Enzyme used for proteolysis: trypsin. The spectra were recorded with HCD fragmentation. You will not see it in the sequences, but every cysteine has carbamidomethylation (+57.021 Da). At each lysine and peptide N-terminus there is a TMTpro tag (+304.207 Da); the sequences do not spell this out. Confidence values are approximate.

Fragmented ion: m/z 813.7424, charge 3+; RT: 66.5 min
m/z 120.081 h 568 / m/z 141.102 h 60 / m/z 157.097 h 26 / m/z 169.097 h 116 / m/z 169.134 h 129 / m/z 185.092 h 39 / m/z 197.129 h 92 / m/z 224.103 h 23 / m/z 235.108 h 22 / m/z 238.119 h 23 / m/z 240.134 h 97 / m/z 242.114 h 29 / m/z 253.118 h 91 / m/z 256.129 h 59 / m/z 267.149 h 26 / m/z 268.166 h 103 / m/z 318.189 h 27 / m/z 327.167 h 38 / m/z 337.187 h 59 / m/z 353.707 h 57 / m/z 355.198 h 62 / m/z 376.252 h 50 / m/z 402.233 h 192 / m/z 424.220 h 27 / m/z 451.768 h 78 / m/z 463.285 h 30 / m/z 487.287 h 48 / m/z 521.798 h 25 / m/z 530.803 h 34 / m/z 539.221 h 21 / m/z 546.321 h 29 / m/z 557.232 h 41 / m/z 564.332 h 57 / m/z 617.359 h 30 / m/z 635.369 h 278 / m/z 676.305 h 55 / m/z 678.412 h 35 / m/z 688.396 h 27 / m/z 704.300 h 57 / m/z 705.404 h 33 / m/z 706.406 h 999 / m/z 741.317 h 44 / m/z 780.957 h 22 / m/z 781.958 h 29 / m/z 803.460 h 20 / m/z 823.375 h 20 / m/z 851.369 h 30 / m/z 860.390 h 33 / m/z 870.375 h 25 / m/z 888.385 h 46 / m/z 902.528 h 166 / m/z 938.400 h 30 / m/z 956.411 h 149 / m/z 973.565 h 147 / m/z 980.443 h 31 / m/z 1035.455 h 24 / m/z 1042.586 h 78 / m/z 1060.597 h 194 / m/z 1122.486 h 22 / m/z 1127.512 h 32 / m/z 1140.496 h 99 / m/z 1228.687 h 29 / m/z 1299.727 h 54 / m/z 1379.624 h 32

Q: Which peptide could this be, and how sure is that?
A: ASTAAPVASPAAPSPGSSGGGGFFS
ID confidence: 99%

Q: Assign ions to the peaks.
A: immonium F 120.081; AP-CO internal 141.102; SP-CO internal 157.097; AP internal 169.097; PV-CO internal 169.134; SP internal 185.092; PV internal 197.129; SPG-H2O internal 224.103; y2-H2O 235.108; ASP-H2O internal 238.119; AAP internal 240.134; SPG internal 242.114; y2 253.118; ASP internal 256.129; APV internal 268.166; ASPA internal 327.167; PAAP internal 337.187; PVAS internal 355.198; b1 376.252; PAAPS internal 424.220; b2 463.285; b3-H2O 546.321; b3 564.332; b4-H2O 617.359; b4 635.369; a5 678.412; b5-H2O 688.396; b5 706.406; b6 803.460; b7 902.528; y11-H2O 938.400; y11 956.411; b8 973.565; b9-H2O 1042.586; b9 1060.597; y13-H2O 1122.486; y13 1140.496; b11 1228.687; b12 1299.727; y16 1379.624

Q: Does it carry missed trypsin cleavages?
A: No site was missed.

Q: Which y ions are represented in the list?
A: y2, y11, y13 and y16.